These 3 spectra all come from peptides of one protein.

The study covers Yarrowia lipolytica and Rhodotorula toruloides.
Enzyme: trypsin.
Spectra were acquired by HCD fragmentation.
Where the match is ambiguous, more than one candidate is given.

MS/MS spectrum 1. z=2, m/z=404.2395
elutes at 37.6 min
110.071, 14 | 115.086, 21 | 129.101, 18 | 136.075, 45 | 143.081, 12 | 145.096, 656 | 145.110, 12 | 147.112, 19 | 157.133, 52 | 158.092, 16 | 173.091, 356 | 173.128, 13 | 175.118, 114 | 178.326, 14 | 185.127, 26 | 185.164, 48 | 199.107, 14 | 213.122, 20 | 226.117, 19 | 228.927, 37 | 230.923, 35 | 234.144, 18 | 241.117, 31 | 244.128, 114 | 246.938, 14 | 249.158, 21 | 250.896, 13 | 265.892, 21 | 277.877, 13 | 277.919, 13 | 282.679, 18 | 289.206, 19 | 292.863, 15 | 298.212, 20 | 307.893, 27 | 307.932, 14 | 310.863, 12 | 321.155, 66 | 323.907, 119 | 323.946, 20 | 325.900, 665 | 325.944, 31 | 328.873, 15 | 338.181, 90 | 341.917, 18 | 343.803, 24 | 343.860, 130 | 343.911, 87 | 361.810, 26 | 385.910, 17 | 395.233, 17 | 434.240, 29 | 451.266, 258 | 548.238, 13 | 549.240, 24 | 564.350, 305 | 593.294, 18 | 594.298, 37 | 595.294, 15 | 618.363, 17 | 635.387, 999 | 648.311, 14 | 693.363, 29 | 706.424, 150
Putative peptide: TAALLYR, 0.99
Marked peaks: 115.09 [int(AA-CO)] | 136.08 [immonium Y] | 143.08 [int(AA)] | 145.10 [a2] | 157.13 [int(AL-CO)] | 158.09 [y1-NH3] | 173.09 [b2] | 175.12 [y1] | 185.13 [int(AL)] | 226.12 [b3-H2O] | 244.13 [b3] | 282.68 [y4++] | 298.21 [int(ALL)] | 321.16 [y2-NH3] | 338.18 [y2] | 395.23 [p-H2O++] | 434.24 [y3-NH3] | 451.27 [y3] | 564.35 [y4] | 618.36 [y5-NH3] | 635.39 [y5] | 706.42 [y6]

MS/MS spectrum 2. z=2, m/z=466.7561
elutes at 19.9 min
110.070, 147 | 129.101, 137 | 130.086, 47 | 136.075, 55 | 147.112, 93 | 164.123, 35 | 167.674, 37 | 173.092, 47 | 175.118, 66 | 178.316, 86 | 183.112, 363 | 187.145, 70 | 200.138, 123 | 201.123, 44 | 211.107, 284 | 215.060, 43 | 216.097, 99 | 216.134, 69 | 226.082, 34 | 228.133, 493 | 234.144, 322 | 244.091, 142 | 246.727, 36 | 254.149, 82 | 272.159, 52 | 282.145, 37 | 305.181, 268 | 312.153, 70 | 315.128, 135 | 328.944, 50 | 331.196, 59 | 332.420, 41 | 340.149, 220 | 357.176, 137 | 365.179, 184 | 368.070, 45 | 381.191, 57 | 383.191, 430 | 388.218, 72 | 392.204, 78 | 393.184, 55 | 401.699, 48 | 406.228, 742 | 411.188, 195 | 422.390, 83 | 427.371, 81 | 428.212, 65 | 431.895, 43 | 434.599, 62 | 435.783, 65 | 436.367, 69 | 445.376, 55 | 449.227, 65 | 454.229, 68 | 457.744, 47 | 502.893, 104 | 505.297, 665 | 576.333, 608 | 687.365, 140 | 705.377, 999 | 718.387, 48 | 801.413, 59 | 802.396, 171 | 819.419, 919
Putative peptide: LNEAVTASK, 0.99
Marked peaks: 129.10 [y1-H2O] | 130.09 [y1-NH3] | 147.11 [y1] | 173.09 [int(TA)] | 183.11 [int(VT-H2O)] | 200.14 [a2] | 201.12 [int(VT)] | 211.11 [b2-NH3] | 216.10 [int(NE-CO)] | 216.13 [y2-H2O] | 226.08 [int(NE-H2O)] | 228.13 [b2] | 234.14 [y2] | 244.09 [int(NE)] | 254.15 [int(AVT-H2O)] | 272.16 [int(AVT)] | 305.18 [y3] | 315.13 [int(NEA)] | 340.15 [b3-NH3] | 357.18 [b3] | 388.22 [y4-H2O] | 401.70 [y8-NH3++] | 406.23 [y4] | 411.19 [b4-NH3] | 428.21 [b4] | 505.30 [y5] | 576.33 [y6] | 687.37 [y7-H2O] | 705.38 [y7] | 801.41 [y8-H2O] | 802.40 [y8-NH3] | 819.42 [y8]

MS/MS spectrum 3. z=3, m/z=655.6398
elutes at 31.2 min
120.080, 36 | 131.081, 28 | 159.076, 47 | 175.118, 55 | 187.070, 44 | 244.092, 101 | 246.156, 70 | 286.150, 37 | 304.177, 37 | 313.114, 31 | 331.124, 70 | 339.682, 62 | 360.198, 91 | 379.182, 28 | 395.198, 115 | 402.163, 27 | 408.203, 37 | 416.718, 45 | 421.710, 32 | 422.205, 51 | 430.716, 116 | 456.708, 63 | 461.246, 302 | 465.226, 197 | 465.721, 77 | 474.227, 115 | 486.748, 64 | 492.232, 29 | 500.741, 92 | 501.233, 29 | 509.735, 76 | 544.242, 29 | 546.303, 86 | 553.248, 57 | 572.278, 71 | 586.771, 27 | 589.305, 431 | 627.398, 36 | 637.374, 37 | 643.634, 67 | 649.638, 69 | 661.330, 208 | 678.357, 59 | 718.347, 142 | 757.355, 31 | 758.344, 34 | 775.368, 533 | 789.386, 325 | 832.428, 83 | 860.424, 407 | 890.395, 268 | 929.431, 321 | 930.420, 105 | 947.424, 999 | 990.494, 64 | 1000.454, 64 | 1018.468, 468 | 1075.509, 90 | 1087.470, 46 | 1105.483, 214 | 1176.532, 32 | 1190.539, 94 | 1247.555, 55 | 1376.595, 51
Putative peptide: FRIEDQASAGDGEQTNAR, 0.99
Marked peaks: 120.08 [immonium F] | 131.08 [int(AS-CO)] | 159.08 [int(AS)] | 175.12 [y1] | 187.07 [int(GE)] | 244.09 [int(DQ)] | 246.16 [y2] | 286.15 [y5-H2O++] | 304.18 [b2] | 331.12 [int(SAGD)] | 360.20 [y3] | 379.18 [y7-H2O++] | 395.20 [b6++] | 402.16 [int(DQAS)] | 421.71 [b7-H2O++] | 422.21 [b7-NH3++] | 430.72 [b7++] | 461.25 [y4] | 465.23 [b8-H2O++] | 465.72 [b8-NH3++] | 474.23 [b8++] | 500.74 [b9-H2O++] | 501.23 [b9-NH3++] | 509.74 [y10++] | 544.24 [y11-H2O++] | 546.30 [b4] | 553.25 [y11++] | 572.28 [y5-NH3] | 586.77 [b11-H2O++] | 589.31 [y5] | 649.64 [p-H2O+++] | 661.33 [b5] | 718.35 [y6] | 757.36 [y7-H2O] | 758.34 [y7-NH3] | 775.37 [y7] | 789.39 [b6] | 832.43 [a7] | 860.42 [b7] | 890.40 [y8] | 930.42 [b8-NH3] | 947.42 [y9] | 1000.45 [y10-H2O] | 1018.47 [y10] | 1075.51 [b10] | 1087.47 [y11-H2O] | 1105.48 [y11] | 1176.53 [y12] | 1190.54 [b11] | 1247.56 [b12] | 1376.60 [b13]

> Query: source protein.
Proteophosphoglycan ppg4 (FGENESH: predicted gene_1.732, A0A0K3CCI4, Rhodotorula toruloides).